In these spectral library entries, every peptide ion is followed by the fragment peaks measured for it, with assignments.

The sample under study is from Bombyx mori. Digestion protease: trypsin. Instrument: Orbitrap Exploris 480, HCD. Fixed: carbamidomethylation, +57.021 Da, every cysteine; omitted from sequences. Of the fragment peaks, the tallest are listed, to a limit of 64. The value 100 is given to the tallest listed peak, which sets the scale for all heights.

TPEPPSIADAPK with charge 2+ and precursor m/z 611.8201
129.102[81] "y1-18"
130.086[29] "y1-17"
136.076[47]
147.113[63] "y1"
155.082[8]
159.092[11]
169.097[8] "internal AP"
171.113[56] "a2"
173.129[9] "internal SI-28"
175.119[22]
181.098[16] "b2-18"
195.150[29]
199.108[74] "b2"
201.124[9] "internal SI"
209.092[11] "internal PE-18"
221.129[8]
226.155[8] "y2-18"
227.103[30] "internal PE"
244.166[42] "y2"
256.129[8]
260.198[17]
264.106[9]
294.183[11]
310.139[11] "b3-18"
315.205[20] "y3"
328.068[9]
328.150[26] "b3"
333.127[9]
334.130[12]
347.230[12]
348.233[15]
350.133[11]
351.138[15]
351.202[8] "y7^2"
352.140[21]
355.073[13]
356.071[16]
357.068[11]
399.723[16] "y8^2"
448.250[86] "y9^2"
472.290[26]
501.270[12] "y5"
530.298[17]
567.299[19]
581.294[23] "internal PPSIAD"
586.297[20]
593.326[10]
594.296[20]
626.290[32]
635.353[22]
652.332[14]
701.391[14] "y7"
749.341[8]
750.334[9]
764.394[30]
798.437[50] "y8"
862.410[8]
863.422[12]
895.490[100] "y9"
934.502[9]
962.490[15]
995.476[13]
1006.528[10] "y10-18"
1024.535[16] "y10"
Match confidence: confident

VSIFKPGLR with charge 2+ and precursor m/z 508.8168
110.071[18]
112.087[6] "Imm-R-17"
116.071[7]
120.081[30] "Imm-F"
129.103[74]
130.087[10]
131.081[6]
131.118[18]
136.076[46]
147.113[16]
157.097[19]
158.092[13] "y1-17"
159.093[10]
159.113[16] "a2"
173.129[27]
175.119[55] "y1"
185.092[10]
185.165[7]
187.108[26] "b2"
201.124[15]
223.108[17]
225.124[7]
229.130[10]
232.140[8]
233.166[9]
237.124[43]
242.150[7]
246.156[43]
261.157[14]
265.118[8]
272.171[11]
274.121[12]
276.171[20]
282.182[23] "b3-18"
308.657[29]
357.188[8]
372.185[8]
390.201[9]
425.251[14] "y4-17"
432.221[31]
442.278[100] "y4"
452.126[6]
459.283[24] "y8^2"
478.139[6]
501.242[7]
519.254[84]
537.290[7]
550.126[9]
570.373[41] "y5"
594.151[10]
598.295[8]
599.290[6]
616.307[55]
636.186[10]
638.180[25]
650.376[7]
703.340[11]
707.244[6]
717.442[76] "y6"
751.261[12]
776.400[14]
830.527[21] "y7"
887.445[8]
917.561[16] "y8"
Match confidence: confident

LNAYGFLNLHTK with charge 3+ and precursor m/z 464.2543
147.114[26] "y1"
157.098[16]
158.093[68]
159.093[15]
159.113[67]
175.119[33]
177.102[61]
183.113[63]
185.093[14]
186.088[48]
187.108[26]
200.140[20] "a2"
201.123[15]
205.098[26]
207.113[85]
211.108[43] "b2-17"
215.104[17]
221.091[14]
228.135[100] "b2"
233.166[15]
235.108[29]
239.114[27]
248.161[45] "y2"
251.151[17]
254.150[29]
261.157[20]
279.171[13]
282.181[12]
292.129[22] "internal AYG"
299.171[15] "b3"
301.131[24]
304.128[29]
313.152[12]
329.125[49]
349.151[19] "internal NAY"
365.194[18] "internal NLH"
367.210[35] "y3-18"
368.160[14] "internal YGF"
369.736[14]
374.726[35]
385.222[68] "y3"
389.147[21]
417.213[32]
420.222[15]
456.261[25] "y8-18^2"
488.321[53]
498.306[35] "y4"
503.281[12]
551.306[18]
594.339[15] "y5-18"
595.320[14] "y5-17"
601.405[62]
612.349[81] "y5"
654.376[13]
682.369[17]
707.419[16] "y6-18"
725.433[72] "y6"
744.430[16]
779.419[21] "b7"
831.464[23]
872.508[21] "y7"
911.512[13] "y8-18"
929.523[84] "y8"
1092.594[20] "y9"
Match confidence: confident